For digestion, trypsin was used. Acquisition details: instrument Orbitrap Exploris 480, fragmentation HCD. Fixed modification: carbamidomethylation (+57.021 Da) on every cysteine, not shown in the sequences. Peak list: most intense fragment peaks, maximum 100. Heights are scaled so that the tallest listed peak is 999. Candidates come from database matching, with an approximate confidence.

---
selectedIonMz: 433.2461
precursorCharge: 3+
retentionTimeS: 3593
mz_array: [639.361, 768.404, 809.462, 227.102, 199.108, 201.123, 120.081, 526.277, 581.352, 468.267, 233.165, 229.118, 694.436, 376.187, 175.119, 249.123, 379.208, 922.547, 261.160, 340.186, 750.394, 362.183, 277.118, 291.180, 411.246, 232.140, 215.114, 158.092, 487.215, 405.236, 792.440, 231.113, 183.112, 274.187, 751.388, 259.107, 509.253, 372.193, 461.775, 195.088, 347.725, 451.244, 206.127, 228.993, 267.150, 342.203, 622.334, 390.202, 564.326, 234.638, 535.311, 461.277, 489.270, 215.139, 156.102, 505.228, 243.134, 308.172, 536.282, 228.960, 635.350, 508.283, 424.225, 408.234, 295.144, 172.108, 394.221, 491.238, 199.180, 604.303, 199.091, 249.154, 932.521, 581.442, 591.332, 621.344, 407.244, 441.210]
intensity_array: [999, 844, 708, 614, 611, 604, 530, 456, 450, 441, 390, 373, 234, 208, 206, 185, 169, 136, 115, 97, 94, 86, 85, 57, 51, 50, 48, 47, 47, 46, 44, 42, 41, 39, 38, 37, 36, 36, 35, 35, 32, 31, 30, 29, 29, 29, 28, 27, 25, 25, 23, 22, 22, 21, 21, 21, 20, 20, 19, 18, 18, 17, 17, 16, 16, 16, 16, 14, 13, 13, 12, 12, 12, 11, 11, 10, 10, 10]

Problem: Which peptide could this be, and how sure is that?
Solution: VEFIDILGHVR, probability 99%

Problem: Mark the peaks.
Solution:
120.081	Imm-F
158.092	y1-NH3
175.119	y1
195.088	int. GH
201.123	a2
206.127	y3^2
229.118	b2
233.165	int. FI-CO
234.638	y4^2
249.123	int. EF-CO
259.107	int. EF-H2O
261.160	int. FI
274.187	y2
277.118	int. EF
291.180	y5^2
308.172	int. LGH
342.203	int. IDI
347.725	y6^2
372.193	int. EFI-H2O
376.187	b3
390.202	int. EFI
394.221	y3-NH3
405.236	y7^2
411.246	y3
451.244	y4-NH3
461.277	a4
461.775	y8^2
468.267	y4
489.270	b4
505.228	int. EFID
535.311	y9^2
564.326	y5-NH3
581.352	y5
604.303	b5
694.436	y6
792.440	y7-NH3
809.462	y7
922.547	y8

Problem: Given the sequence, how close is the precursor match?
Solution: By calculation the m/z is 433.2470, which means an error of -2.0 ppm.

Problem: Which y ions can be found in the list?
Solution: y1, y2, y3, y4, y5, y6, y7, y8 and y9.

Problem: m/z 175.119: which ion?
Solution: Peak m/z 175.119 -> y1: the last residue (R), charge 1+.

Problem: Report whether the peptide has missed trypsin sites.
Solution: Zero.